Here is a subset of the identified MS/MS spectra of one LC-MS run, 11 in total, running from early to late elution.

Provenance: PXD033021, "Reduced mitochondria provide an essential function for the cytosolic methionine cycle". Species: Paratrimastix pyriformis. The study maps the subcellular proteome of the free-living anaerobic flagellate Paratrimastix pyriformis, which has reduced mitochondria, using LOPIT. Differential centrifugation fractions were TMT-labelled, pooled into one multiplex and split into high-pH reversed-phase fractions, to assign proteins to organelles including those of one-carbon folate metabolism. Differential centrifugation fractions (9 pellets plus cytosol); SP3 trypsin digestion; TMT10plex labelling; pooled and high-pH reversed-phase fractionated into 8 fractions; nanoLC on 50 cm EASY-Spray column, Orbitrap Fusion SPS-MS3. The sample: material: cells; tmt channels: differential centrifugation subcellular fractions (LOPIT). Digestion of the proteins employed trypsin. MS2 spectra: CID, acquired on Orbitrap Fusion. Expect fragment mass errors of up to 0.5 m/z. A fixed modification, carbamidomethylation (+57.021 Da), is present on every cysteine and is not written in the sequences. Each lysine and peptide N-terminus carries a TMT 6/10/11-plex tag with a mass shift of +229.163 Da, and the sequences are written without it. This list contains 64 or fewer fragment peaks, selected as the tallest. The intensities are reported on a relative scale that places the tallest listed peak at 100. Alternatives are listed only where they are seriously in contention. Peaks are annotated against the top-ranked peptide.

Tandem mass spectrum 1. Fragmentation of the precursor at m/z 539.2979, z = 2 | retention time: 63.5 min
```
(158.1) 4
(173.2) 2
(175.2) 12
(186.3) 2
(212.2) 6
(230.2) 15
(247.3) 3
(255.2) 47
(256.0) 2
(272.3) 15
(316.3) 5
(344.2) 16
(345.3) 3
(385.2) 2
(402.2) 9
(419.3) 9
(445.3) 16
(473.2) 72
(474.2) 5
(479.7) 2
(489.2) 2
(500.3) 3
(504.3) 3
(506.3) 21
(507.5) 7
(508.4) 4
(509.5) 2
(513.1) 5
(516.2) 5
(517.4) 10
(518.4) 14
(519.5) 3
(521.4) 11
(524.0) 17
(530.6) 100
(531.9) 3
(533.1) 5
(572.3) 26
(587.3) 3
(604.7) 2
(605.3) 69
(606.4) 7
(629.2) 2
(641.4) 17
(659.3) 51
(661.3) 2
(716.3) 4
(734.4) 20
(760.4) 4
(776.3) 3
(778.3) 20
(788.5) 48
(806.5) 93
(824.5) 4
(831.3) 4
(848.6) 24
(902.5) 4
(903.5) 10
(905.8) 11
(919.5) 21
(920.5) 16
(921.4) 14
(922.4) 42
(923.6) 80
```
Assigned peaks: 175.2 y1; 272.3 y2; 419.3 y3; 506.3 y4; 605.3 y5; 734.4 y6; 344.2 b1; 473.2 b2; 572.3 b3; 659.3 b4; 806.5 b5; 903.5 b6; 158.1 y1-17; 255.2 y2-17; 402.2 y3-17; 489.2 y4-17; 587.3 y5-18; 641.4 b4-18; 316.3 a1; 445.3 a2; 530.6 precursor-18^2+; 474.2 b2 isotope; 507.5 y4 isotope; 606.4 y5 isotope
Possible identities:
  NQ(+0.98)VSFPR (confidence 0.98)
Error: -0.5 ppm | Share of listed intensity explained: 60% | Bonds covered: 6 of 6 | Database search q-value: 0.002 | Protein match: Ribosomal protein L15 (PAPYR_7334, A0ABQ8UDB3) | Taxon: Paratrimastix pyriformis

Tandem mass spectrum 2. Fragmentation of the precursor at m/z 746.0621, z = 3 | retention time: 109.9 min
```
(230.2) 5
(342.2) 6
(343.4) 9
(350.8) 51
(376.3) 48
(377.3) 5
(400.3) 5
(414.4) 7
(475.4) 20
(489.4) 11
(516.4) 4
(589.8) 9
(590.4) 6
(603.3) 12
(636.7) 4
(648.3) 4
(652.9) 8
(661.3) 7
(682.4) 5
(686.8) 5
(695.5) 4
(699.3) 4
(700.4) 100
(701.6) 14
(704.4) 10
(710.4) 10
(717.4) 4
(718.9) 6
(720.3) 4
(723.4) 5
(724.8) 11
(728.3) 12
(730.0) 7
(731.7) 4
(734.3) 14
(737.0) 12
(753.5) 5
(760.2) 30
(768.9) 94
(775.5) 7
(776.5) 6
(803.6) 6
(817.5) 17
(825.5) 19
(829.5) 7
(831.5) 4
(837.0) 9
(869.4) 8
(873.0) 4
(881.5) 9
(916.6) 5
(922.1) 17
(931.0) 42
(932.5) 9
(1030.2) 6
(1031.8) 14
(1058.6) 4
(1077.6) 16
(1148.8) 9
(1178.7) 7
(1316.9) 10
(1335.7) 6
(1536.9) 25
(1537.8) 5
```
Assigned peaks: 376.3 y1; 475.4 y2; 700.4 y4; 350.8 y4^2+; 829.5 y5; 1058.6 y7; 652.9 y9^2+; 710.4 y10^2+; 400.3 b2; 590.4 b3; 661.3 b4; 932.5 b7; 1031.8 b8; 516.4 b8^2+; 1178.7 b9; 589.8 b9^2+; 704.4 b11^2+; 1536.9 b12; 768.9 b12^2+; 881.5 b14^2+; 931.0 b15^2+; 682.4 y4-18; 695.5 b11-18^2+; 922.1 b15-18^2+; 603.3 y3 or y8^2+; 760.2 y11^2+ or b12-18^2+; 817.5 b6 or b13^2+; 377.3 y1 isotope; 1537.8 b12 isotope
Possible identities:
  GIW(+3.99)AGVDVM(+15.99)DNEPQVK (confidence 0.90)
Error: +1.5 ppm | Share of listed intensity explained: 68% | Bonds covered: 11 of 15 | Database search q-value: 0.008 | Protein match: Phosphoglycerate dehydrogenase (PAPYR_6384, A0ABQ8UHT1) | Taxon: Paratrimastix pyriformis

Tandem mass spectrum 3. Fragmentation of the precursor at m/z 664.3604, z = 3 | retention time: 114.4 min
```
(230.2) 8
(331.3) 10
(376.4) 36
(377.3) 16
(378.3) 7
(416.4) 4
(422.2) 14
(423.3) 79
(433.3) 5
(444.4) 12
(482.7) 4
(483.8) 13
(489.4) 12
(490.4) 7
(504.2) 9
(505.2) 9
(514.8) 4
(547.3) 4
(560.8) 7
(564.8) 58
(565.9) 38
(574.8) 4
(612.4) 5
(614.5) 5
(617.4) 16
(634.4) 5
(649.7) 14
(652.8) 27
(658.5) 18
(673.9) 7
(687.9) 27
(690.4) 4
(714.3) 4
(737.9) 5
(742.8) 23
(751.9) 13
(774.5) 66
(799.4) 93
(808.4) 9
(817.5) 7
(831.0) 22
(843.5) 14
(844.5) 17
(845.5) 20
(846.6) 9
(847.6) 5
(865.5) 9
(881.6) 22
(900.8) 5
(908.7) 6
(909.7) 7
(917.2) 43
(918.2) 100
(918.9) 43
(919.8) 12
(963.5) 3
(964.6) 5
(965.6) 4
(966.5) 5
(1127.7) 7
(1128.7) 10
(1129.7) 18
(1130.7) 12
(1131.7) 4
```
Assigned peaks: 376.4 y1; 489.4 y2; 617.4 y3; 865.5 y5; 433.3 y5^2+; 514.8 y6^2+; 690.4 y9^2+; 774.5 y11^2+; 831.0 y12^2+; 331.3 b1; 444.4 b2; 963.5 b7; 687.9 b10^2+; 751.9 b11^2+; 808.4 b12^2+; 742.8 b11-18^2+; 799.4 b12-18^2+; 416.4 a2; 658.5 precursor-18^3+
Possible identities:
  TLPAMGYYPEQIK and a sodium ion in place of a proton (+21.982 Da), position not fixed by the fragments (confidence 0.90)
Protein match: Cobalamin synthesis protein P47K (PAPYR_6463, A0ABQ8UME8) | Taxon: Paratrimastix pyriformis

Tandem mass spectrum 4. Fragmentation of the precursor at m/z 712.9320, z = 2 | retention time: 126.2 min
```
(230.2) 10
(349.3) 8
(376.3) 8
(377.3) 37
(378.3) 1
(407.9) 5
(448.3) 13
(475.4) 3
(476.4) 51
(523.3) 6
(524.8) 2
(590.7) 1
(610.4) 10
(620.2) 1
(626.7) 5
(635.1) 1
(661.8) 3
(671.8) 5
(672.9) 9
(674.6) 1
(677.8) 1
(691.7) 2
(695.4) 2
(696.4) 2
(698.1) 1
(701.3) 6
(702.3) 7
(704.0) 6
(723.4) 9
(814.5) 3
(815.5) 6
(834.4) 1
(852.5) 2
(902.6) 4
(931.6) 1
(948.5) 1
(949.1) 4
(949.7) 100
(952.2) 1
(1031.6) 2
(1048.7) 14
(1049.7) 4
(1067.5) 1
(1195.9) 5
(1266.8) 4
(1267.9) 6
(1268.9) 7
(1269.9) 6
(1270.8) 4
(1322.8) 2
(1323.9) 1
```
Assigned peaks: 376.3 y1; 523.3 y2; 610.4 y3; 723.4 y4; 852.5 y5; 949.7 y6; 475.4 y6^2+; 1048.7 y7; 524.8 y7^2+; 377.3 b1; 476.4 b2; 702.3 b4; 815.5 b5; 902.6 b6; 931.6 y6-18; 349.3 a1; 448.3 a2; 704.0 precursor-18^2+; 378.3 b1 isotope
Possible identities:
  FVPQ(+0.98)LSFK (confidence 0.99)
Error: +1.0 ppm | Share of listed intensity explained: 73% | Bonds covered: 7 of 7 | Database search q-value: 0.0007 | Protein match: FERM domain-containing protein (PAPYR_3103, A0ABQ8UT07) | Taxon: Paratrimastix pyriformis

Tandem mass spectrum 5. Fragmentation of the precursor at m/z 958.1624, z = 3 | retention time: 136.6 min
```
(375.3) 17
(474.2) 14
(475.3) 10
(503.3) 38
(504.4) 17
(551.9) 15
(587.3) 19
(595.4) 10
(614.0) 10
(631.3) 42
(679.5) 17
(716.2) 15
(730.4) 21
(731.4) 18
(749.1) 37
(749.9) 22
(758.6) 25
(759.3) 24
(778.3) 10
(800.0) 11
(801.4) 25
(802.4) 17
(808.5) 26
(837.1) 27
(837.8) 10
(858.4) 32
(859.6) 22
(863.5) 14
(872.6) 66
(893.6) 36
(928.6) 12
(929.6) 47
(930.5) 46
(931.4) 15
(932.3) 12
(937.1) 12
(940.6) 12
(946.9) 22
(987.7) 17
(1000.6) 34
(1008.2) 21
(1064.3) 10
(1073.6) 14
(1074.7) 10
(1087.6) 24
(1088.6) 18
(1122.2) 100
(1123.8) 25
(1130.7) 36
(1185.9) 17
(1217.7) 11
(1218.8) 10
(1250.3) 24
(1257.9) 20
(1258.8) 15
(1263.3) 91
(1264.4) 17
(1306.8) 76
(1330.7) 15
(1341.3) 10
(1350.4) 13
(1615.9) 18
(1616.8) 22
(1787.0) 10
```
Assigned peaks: 375.3 y3; 503.3 y4; 631.3 y5; 730.4 y6; 858.4 y7; 929.6 y8; 1000.6 y9; 1087.6 y10; 474.2 b2; 587.3 b3; 801.4 b5; 987.7 b7; 1217.7 b9; 1330.7 b10; 759.3 b12^2+; 1615.9 b13; 808.5 b13^2+; 837.1 b14^2+; 893.6 b15^2+; 937.1 b16^2+; 1008.2 b18^2+; 1185.9 b21^2+; 504.4 y4 isotope; 802.4 b5 isotope; 859.6 y7 isotope; 1088.6 y10 isotope; 1218.8 b9 isotope; 1616.8 b13 isotope
Possible identities:
  DEITIEGN(+0.98)DIDAVGLSAAQVQQISR (confidence 0.95)
Error: -0.4 ppm | Share of listed intensity explained: 42% | Bonds covered: 17 of 24 | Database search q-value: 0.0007 | Protein match: 60S ribosomal protein L9 (PAPYR_7380, A0ABQ8UD58) | Taxon: Paratrimastix pyriformis

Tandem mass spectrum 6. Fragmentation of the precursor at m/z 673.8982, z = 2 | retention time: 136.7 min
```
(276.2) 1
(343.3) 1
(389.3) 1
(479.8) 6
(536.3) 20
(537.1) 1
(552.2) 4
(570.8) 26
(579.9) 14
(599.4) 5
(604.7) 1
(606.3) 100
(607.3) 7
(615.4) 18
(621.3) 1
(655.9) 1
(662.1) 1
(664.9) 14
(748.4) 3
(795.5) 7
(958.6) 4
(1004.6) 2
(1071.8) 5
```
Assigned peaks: 276.2 y3; 389.3 y4; 552.2 y5; 748.4 y7; 343.3 b1; 599.4 b5; 795.5 b7; 958.6 b8; 1071.8 b9; 664.9 precursor-18^2+
Possible identities:
  IGAGAPVYLSAV (confidence 0.90)
Error: +0.7 ppm | Share of listed intensity explained: 19% | Bonds covered: 5 of 11 | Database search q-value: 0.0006 | Specificity: one end was not made by the enzyme

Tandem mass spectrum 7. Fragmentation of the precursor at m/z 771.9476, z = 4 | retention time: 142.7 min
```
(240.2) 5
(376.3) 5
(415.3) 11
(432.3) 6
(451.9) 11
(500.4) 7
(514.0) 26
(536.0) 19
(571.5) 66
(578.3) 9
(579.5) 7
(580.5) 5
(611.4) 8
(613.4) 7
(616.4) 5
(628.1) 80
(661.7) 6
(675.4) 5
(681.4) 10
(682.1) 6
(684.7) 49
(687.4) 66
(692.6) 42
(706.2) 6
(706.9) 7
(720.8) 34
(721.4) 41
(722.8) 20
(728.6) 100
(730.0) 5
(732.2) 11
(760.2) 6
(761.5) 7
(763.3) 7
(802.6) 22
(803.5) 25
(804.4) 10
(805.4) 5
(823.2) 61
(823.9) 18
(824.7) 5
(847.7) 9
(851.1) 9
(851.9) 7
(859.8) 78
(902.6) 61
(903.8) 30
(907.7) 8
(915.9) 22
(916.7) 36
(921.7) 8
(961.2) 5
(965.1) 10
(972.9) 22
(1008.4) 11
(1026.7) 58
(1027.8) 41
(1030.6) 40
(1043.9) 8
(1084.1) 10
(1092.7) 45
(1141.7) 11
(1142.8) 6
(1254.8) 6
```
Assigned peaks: 432.3 y4; 616.4 y6; 1026.7 y10; 514.0 y10^2+; 692.6 y11^2+; 721.4 y12^2+; 802.6 y13^2+; 859.8 y14^2+; 915.9 y15^2+; 611.4 y15^3+; 972.9 y16^2+; 1008.4 y17^2+; 1043.9 y18^2+; 728.6 y19^3+; 803.5 b5; 902.6 b6; 451.9 b6^2+; 571.5 b9^2+; 1254.8 b10; 684.7 b11^2+; 823.2 b13^2+; 1030.6 b15^2+; 415.3 y4-17; 1141.7 b9 or y20^2+; 804.4 b5 isotope; 1027.8 y10 isotope
Possible identities:
  MILTDVPAAIINYGKPNAQALGTVR (confidence 0.99)
Error: +1.4 ppm | Share of listed intensity explained: 60% | Bonds covered: 13 of 24 | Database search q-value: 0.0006 | Protein match: Carbamate kinase (PAPYR_6208, A0ABQ8UFR7) | Taxon: Paratrimastix pyriformis | Specificity: one end was not made by the enzyme

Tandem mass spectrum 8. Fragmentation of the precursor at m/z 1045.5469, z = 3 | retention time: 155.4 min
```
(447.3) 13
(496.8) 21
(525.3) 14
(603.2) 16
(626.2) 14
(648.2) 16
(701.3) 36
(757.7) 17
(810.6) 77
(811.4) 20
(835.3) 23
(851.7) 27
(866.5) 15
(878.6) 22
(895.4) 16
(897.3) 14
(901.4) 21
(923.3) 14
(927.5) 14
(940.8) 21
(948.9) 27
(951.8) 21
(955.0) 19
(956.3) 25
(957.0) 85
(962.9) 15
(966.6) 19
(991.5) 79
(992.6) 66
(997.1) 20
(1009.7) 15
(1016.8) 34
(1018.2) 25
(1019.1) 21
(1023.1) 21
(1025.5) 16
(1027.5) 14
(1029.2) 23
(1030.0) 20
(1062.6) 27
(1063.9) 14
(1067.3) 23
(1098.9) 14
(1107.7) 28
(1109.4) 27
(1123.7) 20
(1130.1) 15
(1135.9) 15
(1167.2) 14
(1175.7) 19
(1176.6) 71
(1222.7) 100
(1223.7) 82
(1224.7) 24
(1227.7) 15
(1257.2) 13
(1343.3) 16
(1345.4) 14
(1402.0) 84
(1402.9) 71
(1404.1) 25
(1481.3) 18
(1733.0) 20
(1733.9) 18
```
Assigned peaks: 447.3 y2; 991.5 y6; 1062.6 y7; 1175.7 y8; 1402.0 y10; 701.3 y10^2+; 957.0 y14^2+; 923.3 b6; 1107.7 b8; 1222.7 b9; 810.6 b12^2+; 1733.0 b13; 966.6 a7; 757.7 y4 or y11^2+; 1223.7 b9 isotope; 1402.9 y10 isotope; 1733.9 b13 isotope
Possible identities:
  FASEVCAIDPNWLPELAPHFYAK picked at isotope +1 (confidence 0.90)
Share of listed intensity explained: 44% | Bonds covered: 9 of 22 | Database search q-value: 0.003 | Protein match: RNA helicase (PAPYR_675, A0ABQ8UU70) | Taxon: Paratrimastix pyriformis

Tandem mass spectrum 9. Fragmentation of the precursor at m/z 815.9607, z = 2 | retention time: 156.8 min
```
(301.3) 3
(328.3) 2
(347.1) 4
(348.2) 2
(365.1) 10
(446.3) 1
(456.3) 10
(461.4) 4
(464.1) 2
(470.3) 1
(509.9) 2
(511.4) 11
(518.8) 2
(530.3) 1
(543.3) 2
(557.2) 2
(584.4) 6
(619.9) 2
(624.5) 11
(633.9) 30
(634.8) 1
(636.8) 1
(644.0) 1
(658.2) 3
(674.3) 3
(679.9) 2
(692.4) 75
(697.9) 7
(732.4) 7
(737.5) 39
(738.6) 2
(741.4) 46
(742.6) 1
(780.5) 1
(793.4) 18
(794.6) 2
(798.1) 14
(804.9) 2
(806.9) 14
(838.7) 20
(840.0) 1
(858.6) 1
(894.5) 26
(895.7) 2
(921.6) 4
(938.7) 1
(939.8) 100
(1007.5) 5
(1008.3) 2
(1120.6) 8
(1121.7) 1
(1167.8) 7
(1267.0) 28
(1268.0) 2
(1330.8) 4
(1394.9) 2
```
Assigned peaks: 365.1 y3; 692.4 y6; 793.4 y7; 894.5 y8; 1007.5 y9; 1120.6 y10; 1330.8 y12; 301.3 b1; 511.4 b3; 624.5 b4; 737.5 b5; 838.7 b6; 939.8 b7; 1167.8 b9; 1267.0 b10; 1394.9 b11; 347.1 y3-18; 674.3 y6-18; 921.6 b7-18; 806.9 precursor-18^2+; 738.6 b5 isotope; 1008.3 y9 isotope; 1121.7 y10 isotope; 1268.0 b10 isotope
Possible identities:
  APILITTPMVQSM (confidence 0.99)
Error: +1.9 ppm | Share of listed intensity explained: 71% | Bonds covered: 9 of 12 | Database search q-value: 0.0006 | Protein match: NAD(P) transhydrogenase, mitochondrial (PAPYR_8461, B0F474) | Taxon: Paratrimastix pyriformis | Specificity: one end was not made by the enzyme

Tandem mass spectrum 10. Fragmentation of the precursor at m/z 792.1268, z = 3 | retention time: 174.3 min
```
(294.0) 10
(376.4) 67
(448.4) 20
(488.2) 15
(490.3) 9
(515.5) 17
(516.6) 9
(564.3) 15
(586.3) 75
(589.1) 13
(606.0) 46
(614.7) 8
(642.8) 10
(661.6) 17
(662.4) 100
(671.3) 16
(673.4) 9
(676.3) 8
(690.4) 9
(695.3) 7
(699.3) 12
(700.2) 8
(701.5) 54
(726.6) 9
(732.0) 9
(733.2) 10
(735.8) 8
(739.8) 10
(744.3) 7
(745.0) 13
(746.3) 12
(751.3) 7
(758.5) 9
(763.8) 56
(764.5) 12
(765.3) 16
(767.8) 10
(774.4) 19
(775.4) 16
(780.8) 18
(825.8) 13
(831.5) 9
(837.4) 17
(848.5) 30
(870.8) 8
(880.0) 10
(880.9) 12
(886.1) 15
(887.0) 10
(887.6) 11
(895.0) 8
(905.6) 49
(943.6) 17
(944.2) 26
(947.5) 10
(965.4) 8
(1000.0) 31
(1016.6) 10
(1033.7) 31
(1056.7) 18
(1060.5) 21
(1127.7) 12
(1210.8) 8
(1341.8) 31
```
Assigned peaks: 376.4 y1; 586.3 y3; 294.0 y3^2+; 701.5 y4; 848.5 y5; 905.6 y6; 1033.7 y7; 943.6 b7; 1056.7 b8; 1127.7 b9; 564.3 b9^2+; 1341.8 b11; 735.8 b12^2+; 763.8 b13^2+; 895.0 b15^2+; 1000.0 b17^2+; 831.5 y5-17; 887.6 y6-18; 1016.6 y7-17; 606.0 b10-18^2+; 662.4 b11-18^2+; 726.6 b12-18^2+; 886.1 b15-18^2+; 515.5 a3
Possible identities:
  TLVN(+0.98)GDLLATIQGFDPIK (confidence 0.90)
Error: +1.0 ppm | Share of listed intensity explained: 60% | Bonds covered: 9 of 17 | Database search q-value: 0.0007 | Protein match: Uncharacterized protein (PAPYR_6005, A0ABQ8UGD1) | Taxon: Paratrimastix pyriformis

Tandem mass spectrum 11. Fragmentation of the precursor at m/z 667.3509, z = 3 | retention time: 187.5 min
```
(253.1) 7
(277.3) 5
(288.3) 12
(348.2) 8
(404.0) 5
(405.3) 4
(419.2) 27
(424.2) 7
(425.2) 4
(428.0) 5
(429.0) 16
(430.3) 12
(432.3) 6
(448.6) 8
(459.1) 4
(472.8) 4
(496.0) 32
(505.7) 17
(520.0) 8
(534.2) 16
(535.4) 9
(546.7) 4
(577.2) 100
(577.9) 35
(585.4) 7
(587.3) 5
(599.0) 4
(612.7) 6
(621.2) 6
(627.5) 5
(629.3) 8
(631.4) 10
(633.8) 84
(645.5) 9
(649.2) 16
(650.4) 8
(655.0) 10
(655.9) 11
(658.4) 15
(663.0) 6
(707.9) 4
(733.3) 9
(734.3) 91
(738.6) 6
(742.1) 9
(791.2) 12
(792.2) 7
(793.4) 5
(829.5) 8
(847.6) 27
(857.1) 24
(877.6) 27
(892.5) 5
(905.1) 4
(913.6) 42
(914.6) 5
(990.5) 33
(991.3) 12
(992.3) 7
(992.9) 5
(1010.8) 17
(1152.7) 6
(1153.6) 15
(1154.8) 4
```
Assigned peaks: 288.3 y2; 419.2 y3; 534.2 y4; 734.3 y6; 847.6 y7; 424.2 y7^2+; 505.7 y8^2+; 629.3 b4; 877.6 b6; 990.5 b7; 496.0 b7^2+; 1153.6 b8; 577.2 b8^2+; 633.8 b9^2+; 791.2 b12^2+; 857.1 b13^2+; 913.6 b14^2+; 645.5 y5-18; 1154.8 b8 isotope
Possible identities:
  NVADTFLYLAQ(+0.98)DMLR (confidence 0.95)
Error: +1.1 ppm | Share of listed intensity explained: 62% | Bonds covered: 9 of 14 | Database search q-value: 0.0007 | Protein match: Ras-related protein Rab-21 (PAPYR_3603, A0ABQ8UM07) | Taxon: Paratrimastix pyriformis